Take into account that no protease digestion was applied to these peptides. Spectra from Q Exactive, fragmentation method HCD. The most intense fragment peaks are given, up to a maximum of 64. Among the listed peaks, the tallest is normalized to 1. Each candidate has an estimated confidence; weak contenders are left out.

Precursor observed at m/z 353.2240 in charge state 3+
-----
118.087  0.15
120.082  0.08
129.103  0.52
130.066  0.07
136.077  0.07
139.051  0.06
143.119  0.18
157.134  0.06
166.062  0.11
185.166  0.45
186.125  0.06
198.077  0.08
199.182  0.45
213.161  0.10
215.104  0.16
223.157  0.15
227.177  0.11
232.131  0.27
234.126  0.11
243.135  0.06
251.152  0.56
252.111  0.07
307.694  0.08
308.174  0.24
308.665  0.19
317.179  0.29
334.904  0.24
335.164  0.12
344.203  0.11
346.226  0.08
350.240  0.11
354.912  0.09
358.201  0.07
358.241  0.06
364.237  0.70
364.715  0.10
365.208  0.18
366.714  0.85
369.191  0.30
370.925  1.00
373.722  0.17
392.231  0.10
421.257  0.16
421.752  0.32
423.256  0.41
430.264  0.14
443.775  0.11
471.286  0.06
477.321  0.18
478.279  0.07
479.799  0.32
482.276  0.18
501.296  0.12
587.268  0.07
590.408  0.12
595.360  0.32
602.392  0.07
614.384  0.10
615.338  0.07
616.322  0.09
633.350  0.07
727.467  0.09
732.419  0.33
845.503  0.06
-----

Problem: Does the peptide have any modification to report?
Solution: No.

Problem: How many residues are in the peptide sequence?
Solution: 9 residues long.

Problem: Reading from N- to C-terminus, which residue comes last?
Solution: Valine, written V.

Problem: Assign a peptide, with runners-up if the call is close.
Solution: VLLHLLHNV
Match confidence: almost certain
Could also be: -

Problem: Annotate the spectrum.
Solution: 118.087 is y1+; 185.166 is a2+; 213.161 is b2+; 215.104 is y2-NH3+; 232.131 is y2+; 358.201 is y6-NH3++; 364.237 is internal LLH; 366.714 is y6++; 369.191 is y3+; 423.256 is y7++; 471.286 is y8-NH3++; 477.321 is internal LLHL; 478.279 is internal LLHN; 479.799 is y8++; 482.276 is y4+; 501.296 is internal HLLH; 595.360 is y5+; 732.419 is y6+; 845.503 is y7+